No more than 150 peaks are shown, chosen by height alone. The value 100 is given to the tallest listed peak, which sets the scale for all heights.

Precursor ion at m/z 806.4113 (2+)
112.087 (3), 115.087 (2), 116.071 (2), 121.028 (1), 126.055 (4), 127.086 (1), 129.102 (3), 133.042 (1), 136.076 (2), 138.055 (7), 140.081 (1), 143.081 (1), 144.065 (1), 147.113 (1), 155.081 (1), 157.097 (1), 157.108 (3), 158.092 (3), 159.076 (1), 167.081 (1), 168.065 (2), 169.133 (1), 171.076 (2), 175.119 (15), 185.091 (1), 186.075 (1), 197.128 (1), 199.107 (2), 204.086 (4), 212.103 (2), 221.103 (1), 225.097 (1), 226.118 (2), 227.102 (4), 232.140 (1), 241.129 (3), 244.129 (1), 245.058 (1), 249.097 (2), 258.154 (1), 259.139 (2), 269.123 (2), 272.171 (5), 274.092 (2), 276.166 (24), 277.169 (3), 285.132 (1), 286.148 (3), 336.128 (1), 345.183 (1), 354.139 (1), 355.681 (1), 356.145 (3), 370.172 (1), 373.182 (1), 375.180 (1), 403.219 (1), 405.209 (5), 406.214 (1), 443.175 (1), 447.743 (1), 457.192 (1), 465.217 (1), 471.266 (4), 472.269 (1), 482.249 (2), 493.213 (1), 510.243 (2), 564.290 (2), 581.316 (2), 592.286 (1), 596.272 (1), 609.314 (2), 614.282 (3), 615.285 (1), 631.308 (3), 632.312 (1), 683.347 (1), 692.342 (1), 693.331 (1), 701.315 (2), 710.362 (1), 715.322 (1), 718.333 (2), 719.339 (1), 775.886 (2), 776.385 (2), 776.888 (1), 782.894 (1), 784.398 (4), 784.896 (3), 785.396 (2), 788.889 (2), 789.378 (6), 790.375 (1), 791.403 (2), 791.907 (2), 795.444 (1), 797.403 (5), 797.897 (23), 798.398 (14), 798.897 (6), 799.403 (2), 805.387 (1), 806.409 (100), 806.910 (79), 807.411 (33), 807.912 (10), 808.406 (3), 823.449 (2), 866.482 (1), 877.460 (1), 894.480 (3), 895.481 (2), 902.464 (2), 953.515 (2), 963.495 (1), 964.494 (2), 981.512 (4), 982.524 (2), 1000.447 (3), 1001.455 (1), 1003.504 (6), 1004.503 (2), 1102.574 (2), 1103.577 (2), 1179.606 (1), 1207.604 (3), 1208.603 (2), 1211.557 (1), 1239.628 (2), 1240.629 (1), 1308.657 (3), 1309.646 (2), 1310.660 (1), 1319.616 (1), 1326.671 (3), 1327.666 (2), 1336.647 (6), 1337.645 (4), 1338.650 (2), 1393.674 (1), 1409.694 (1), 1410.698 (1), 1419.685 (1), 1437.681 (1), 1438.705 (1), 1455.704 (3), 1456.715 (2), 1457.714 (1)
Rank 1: RESHVTLASPEETR
P(correct): 99%
Mods: none | Molecular formula: C66H110N22O25 | Cleavages seen: 12 of 13 | Protein match: Vasorin (VASN, Q6EMK4) | Position in protein: 314-327 | Measured neutral mass: 1610.808 Da
Matched peaks: y1+ = 175.119 | y2+ = 276.166 | y3+ = 405.209 | y5+ = 631.308 | y6+ = 718.333 | y7+ = 789.378 | y8+ = 902.464 | y9+ = 1003.504 | y10+ = 1102.574 | y11+ = 1239.628 | y12+ = 1326.671 | y13+ = 1455.704 | b2+ = 286.148 | b3+ = 373.182 | b4+ = 510.243 | b5+ = 609.314 | b6+ = 710.362 | b7+ = 823.449 | b8+ = 894.480 | b8++ = 447.743 | b9+ = 981.512 | b11+ = 1207.604 | b12+ = 1336.647 | b13+ = 1437.681 | y1-H2O+ = 157.108 | y1-NH3+ = 158.092 | y2-NH3+ = 259.139 | y5-NH3+ = 614.282 | y6-NH3+ = 701.315 | y12-H2O+ = 1308.657 | b2-NH3+ = 269.123 | b4-NH3+ = 493.213 | b5-NH3+ = 592.286 | b6-H2O+ = 692.342 | b6-NH3+ = 693.331 | b7-H2O++ = 403.219 | b8-NH3+ = 877.460 | b9-H2O+ = 963.495 | b9-NH3+ = 964.494 | b9-H2O++ = 482.249 | b12-NH3+ = 1319.616 | b13-H2O+ = 1419.685 | a2+ = 258.154 | a3+ = 345.183 | a5+ = 581.316 | a7+ = 795.444 | a8+ = 866.482 | a9+ = 953.515 | a11+ = 1179.606 | a13+ = 1409.694 | precursor-H2O++ = 797.403 | precursor-NH3++ = 797.897 | precursor++ = 806.409 | internal SP-CO = 157.097 | internal AS = 159.076 | internal SP-H2O = 167.081 | internal SP = 185.091 | internal PE-CO = 199.107 | internal SH = 225.097 | internal PE = 227.102 | internal ESH-H2O = 336.128 | internal ESH = 354.139 | internal PEE = 356.145 | internal SPEE = 443.175 | internal PEET = 457.192 | imm(R-NH3) = 112.087 | y2+ iso1 = 277.169 | y3+ iso1 = 406.214 | y5-NH3+ iso1 = 615.285 | y5+ iso1 = 632.312 | y6+ iso1 = 719.339 | y7+ iso1 = 790.375 | precursor-NH3++ iso1 = 798.398 | precursor-NH3++ iso2 = 798.897 | precursor-NH3++ iso3 = 799.403 | precursor++ iso1 = 806.910 | precursor++ iso2 = 807.411 | precursor++ iso3 = 807.912 | b8+ iso1 = 895.481 | b9+ iso1 = 982.524 | y9+ iso1 = 1004.503 | y10+ iso1 = 1103.577 | b11+ iso1 = 1208.603 | y11+ iso1 = 1240.629 | y12+ iso1 = 1327.666 | b12+ iso1 = 1337.645 | b12+ iso2 = 1338.650 | a13+ iso1 = 1410.698 | y13+ iso1 = 1456.715 | y13+ iso2 = 1457.714

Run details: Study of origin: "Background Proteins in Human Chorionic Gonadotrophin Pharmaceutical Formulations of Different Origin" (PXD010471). The material is from Homo sapiens. The study surveys proteins other than human chorionic gonadotrophin in commercial hCG pharmaceutical formulations. Several batches of urine-derived products and one recombinant product were digested and analysed by shotgun proteomics to identify contaminating urinary proteins. Formulations dissolved in 50 mM TEAB, reduced with DTT, alkylated with iodoacetamide, trypsin-digested overnight; LC-MS/MS on a Q Exactive. The protease here was trypsin. Run on Q Exactive, fragmented with HCD.